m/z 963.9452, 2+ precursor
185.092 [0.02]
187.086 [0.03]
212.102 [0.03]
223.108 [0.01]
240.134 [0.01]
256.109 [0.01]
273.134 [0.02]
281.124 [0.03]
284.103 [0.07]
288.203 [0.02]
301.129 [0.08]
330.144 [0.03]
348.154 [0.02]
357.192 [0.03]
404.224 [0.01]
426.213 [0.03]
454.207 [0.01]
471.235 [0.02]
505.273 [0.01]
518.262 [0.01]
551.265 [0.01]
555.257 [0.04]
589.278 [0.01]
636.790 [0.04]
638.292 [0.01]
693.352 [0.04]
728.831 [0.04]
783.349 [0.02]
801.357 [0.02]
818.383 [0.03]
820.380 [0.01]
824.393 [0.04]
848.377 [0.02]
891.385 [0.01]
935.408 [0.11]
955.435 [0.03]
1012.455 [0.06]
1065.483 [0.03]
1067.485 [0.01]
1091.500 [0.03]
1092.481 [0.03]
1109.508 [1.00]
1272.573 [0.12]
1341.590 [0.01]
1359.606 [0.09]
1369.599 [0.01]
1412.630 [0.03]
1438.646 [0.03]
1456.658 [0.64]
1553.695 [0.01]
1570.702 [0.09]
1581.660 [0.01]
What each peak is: 404.22 y4, 505.27 y5 +T, 693.35 y7 +ST, 824.39 y8 +M, 955.44 y9 +M, 1012.46 y10 +G, 1109.51 y11 +P, 555.26 y11^2, 1272.57 y12 +Y, 636.79 y12^2, 1359.61 y13 +S, 1456.66 y14 +P, 728.83 y14^2, 1570.70 y15 +N, 357.19 b3 +GLW, 471.24 b4 +N, 818.38 b7 +PSY, 1091.50 y11-H2O, 1092.48 y11-NH3, 1341.59 y13-H2O, 1438.65 y14-H2O, 454.21 b4-NH3, 551.27 b5-NH3, 638.29 b6-NH3, 801.36 b7-NH3, 185.09 int. PS, 212.10 int. NP, 273.13 int. WN-CO, 301.13 int. WN, 330.14 int. PSY-H2O, 348.15 int. PSY
Suggested sequence: GLWNPSYPGMMSTTGTAR
Probability correct: 99%
Formula: C83H127N23O26S2; Matched intensity: 84%; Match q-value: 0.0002; Order taken from the database: G1-W3, S12-T13, G15-R18

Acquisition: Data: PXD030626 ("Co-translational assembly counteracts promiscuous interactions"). The sample originates from Saccharomyces cerevisiae. Recorded for this sample: material: affinity pull-down eluate. Proteolysis was carried out with trypsin. Instrument | Orbitrap Fusion Lumos. Fragments with a clear isotope pattern were recalculated as singly charged ions.